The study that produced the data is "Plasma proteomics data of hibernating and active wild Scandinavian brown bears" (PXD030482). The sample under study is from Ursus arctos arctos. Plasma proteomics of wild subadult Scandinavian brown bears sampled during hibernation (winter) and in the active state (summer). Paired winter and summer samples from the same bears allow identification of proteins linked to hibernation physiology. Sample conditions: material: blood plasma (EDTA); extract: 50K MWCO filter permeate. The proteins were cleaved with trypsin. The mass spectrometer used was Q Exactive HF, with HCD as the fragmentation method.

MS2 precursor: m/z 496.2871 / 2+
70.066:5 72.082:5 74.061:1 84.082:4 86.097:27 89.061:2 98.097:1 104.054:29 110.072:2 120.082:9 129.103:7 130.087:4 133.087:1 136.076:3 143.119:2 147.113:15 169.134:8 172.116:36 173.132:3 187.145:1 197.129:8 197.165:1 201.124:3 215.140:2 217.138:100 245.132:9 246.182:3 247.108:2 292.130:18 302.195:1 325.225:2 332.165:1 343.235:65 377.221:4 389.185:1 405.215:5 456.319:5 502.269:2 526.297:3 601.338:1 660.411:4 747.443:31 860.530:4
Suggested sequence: MISGFIPVK (prob. 99%)
Mods: none
Share of listed intensity explained: 85%
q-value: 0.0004
Precursor neutral mass: 990.560 Da
Order not shown by the fragments: none
Assignments: 217.138 -> a2 | 343.235 -> y3 | 747.443 -> y7 | 104.054 -> imm. M | 86.097 -> imm. L/I | 292.130 -> int. SGF | 147.113 -> y1 | 120.082 -> imm. F | 245.132 -> b2 | 197.129 -> int. PV | 169.134 -> int. PV-CO | 129.103 -> y1-H2O | 70.066 -> imm. P | 72.082 -> imm. V | 405.215 -> int. ISGF | 456.319 -> y4 | 130.087 -> y1-NH3 | 84.082 -> imm. K-NH3 | 860.530 -> y8 | 660.411 -> y6 | 246.182 -> y2 | 201.124 -> int. IS | 325.225 -> y3-H2O | 332.165 -> b3 | 389.185 -> b4 | 302.195 -> y5++